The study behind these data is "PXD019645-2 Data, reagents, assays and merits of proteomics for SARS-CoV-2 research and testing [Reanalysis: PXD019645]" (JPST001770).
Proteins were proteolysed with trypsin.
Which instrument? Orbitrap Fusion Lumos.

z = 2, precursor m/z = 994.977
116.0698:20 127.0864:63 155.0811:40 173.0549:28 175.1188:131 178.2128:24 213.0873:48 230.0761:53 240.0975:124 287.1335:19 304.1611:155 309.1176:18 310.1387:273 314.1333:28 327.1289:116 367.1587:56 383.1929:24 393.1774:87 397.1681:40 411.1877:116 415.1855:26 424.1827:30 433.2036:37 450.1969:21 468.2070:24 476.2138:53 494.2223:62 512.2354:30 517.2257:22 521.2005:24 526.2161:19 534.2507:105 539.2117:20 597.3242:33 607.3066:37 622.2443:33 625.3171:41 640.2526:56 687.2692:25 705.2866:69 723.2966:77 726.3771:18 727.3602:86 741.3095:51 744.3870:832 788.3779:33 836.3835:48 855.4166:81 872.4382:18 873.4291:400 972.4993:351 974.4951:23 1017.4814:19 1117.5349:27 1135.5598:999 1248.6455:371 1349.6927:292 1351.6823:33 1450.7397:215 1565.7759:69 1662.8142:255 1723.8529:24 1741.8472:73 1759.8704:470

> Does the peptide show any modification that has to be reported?
No reportable modification.

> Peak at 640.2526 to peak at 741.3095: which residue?
The spacing of 101.0569 matches threonine (T), whose residue mass is 101.0477.

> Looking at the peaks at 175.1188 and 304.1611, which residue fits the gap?
Between the peaks lies a gap of 129.0423, matching glutamate (E), for which the residue mass is 129.0426.

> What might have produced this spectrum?
DGGPPDTTIYVEPITEER
P(correct): 99%

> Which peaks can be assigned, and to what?
m/z 127.0864: internal-GP-CO
m/z 155.0811: internal-GP
m/z 173.0549: b(2)
m/z 175.1188: y(1)
m/z 213.0873: internal-PD
m/z 230.0761: b(3)
m/z 287.1335: y(2)-NH3
m/z 304.1611: y(2)
m/z 309.1176: b(4)-H2O
m/z 310.1387: internal-PPD
m/z 314.1333: internal-PDT
m/z 327.1289: b(4)
m/z 367.1587: internal-GPPD
m/z 411.1877: internal-PPDT
m/z 424.1827: b(5)
m/z 433.2036: y(3)
m/z 512.2354: internal-PPDTT
m/z 517.2257: y(4)-NH3
m/z 521.2005: b(6)-H2O
m/z 534.2507: y(4)
m/z 539.2117: b(6)
m/z 622.2443: b(7)-H2O
m/z 625.3171: internal-PPDTTI
m/z 640.2526: b(7)
m/z 723.2966: b(8)-H2O
m/z 726.3771: y(6)-H2O
m/z 727.3602: y(6)-NH3
m/z 741.3095: b(8)
m/z 744.3870: y(6)
m/z 836.3835: b(9)-H2O
m/z 855.4166: y(7)-H2O
m/z 873.4291: y(7)
m/z 972.4993: y(8)
m/z 1135.5598: y(9)
m/z 1248.6455: y(10)
m/z 1349.6927: y(11)
m/z 1450.7397: y(12)
m/z 1565.7759: y(13)
m/z 1662.8142: y(14)
m/z 1741.8472: y(15)-H2O
m/z 1759.8704: y(15)

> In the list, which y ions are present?
y1, y2, y3, y4, y6, y7, y8, y9, y10, y11, y12, y13, y14 and y15.

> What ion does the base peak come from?
The signal at m/z 1135.5598 corresponds to y(9), namely the last 9 residues (YVEPITEER), charge 1+.

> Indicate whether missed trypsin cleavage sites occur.
There are none.

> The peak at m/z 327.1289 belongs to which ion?
At m/z 327.1289: b(4), corresponding to the first 4 residues (DGGP), charge 1+.